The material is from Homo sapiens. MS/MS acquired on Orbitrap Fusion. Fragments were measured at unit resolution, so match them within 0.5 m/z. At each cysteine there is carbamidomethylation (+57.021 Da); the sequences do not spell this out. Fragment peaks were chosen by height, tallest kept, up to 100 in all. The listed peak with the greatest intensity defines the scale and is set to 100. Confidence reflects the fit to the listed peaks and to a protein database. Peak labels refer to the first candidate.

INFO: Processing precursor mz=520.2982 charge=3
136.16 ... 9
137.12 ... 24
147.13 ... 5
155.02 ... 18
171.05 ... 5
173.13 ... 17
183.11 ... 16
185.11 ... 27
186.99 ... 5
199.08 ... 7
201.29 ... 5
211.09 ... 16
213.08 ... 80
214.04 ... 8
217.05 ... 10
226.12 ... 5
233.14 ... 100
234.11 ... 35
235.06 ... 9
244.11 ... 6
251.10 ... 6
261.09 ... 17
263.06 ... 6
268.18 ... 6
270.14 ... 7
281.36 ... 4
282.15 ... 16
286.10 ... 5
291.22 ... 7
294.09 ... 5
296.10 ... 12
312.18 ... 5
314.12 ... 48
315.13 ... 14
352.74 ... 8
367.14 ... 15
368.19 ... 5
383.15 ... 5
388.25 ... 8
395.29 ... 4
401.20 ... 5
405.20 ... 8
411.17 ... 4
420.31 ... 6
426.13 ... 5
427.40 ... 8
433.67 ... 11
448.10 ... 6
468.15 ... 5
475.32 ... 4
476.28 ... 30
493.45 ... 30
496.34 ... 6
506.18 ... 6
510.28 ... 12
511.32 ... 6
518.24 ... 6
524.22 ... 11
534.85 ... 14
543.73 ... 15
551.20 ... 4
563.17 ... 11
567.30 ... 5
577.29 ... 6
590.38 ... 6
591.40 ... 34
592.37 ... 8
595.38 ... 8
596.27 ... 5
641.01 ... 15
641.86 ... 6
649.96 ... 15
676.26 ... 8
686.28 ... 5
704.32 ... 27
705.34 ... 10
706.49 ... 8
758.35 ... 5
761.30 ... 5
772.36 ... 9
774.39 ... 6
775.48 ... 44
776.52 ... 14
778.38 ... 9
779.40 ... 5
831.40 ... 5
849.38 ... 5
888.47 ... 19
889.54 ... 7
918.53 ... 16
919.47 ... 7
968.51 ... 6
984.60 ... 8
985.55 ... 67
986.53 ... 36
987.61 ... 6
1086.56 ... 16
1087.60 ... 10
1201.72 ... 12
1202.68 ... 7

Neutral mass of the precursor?
(m/z − 1.00728) × 3 = 1557.873 Da.

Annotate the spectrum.
155.02 → y1 +K(+8.01)
291.22 → y2 +K(+8.01)
405.20 → y3 +N
476.28 → y4 +A
591.40 → y5 +D
296.10 → y5^2
704.32 → y6 +L
352.74 → y6^2
775.48 → y7 +A
888.47 → y8 +L
985.55 → y9 +P
493.45 → y9^2
1086.56 → y10 +T
543.73 → y10^2
1201.72 → y11 +D
649.96 → y12^2 +P
433.67 → y12^3
261.09 → b2 +LF
968.51 → b9
758.35 → y7-NH3
534.85 → y10-H2O^2
641.01 → y12-H2O^2
233.14 → a2
388.25 → y7^2 or y3-NH3
592.37 → y5 13C
705.34 → y6 13C
776.52 → y7 13C
889.54 → y8 13C
986.53 → y9 13C
1087.60 → y10 13C
1202.68 → y11 13C

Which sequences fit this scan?
LFPDTPLALDANK(+8.01)K(+8.01)
Chance of being right: 99%

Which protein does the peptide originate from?
Interleukin enhancer-binding factor 3 (ILF3, Q12906), residues 588 to 601.

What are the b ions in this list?
b2 and b9.